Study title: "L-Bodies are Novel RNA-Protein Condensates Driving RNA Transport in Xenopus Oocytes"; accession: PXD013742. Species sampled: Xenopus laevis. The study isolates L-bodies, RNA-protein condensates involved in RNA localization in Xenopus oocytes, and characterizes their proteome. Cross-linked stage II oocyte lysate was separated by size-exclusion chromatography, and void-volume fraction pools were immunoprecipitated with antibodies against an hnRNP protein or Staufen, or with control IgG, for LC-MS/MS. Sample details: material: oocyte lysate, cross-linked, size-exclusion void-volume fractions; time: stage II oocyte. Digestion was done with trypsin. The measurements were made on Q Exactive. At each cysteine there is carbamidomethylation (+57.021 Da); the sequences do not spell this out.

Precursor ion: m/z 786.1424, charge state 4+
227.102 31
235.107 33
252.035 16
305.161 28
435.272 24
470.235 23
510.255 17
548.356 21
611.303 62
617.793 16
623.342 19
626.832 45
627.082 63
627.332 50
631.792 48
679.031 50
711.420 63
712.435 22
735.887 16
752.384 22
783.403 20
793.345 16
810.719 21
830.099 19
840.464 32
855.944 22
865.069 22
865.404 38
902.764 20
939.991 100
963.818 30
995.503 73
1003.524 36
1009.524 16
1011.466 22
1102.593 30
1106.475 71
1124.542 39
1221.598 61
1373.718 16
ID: SFGTEDRPTDRPAPPREEVYEYIIFR isolated at M+1
Certainty: 0.90
Mods: none
Formula: C141H210N38O44
Cleavages seen: 11 of 25
Precursor neutral mass: 3140.540 Da (M+1 peak)
Order not fixed by the main ion series: S1-F2, G3-R7, P8-D10, P12-A13, P14-E18, I24-R26
Interpreted peaks:
b2	235.107
y2-17	305.161
y3	435.272
internal DRPT	470.235
y4	548.356
b11^2+	631.792
y16^3+	679.031
y5	711.420
y19^3+	783.403
b7	793.345
b21^3+	810.719
y6	840.464
y13^2+	855.944
b22^3+	865.069
b22^3+ isotope	865.404
b23^3+	902.764
y15^2+	939.991
y7	1003.524
y16-17^2+	1009.524
b18-17^2+	1011.466
y8	1102.593
b10	1106.475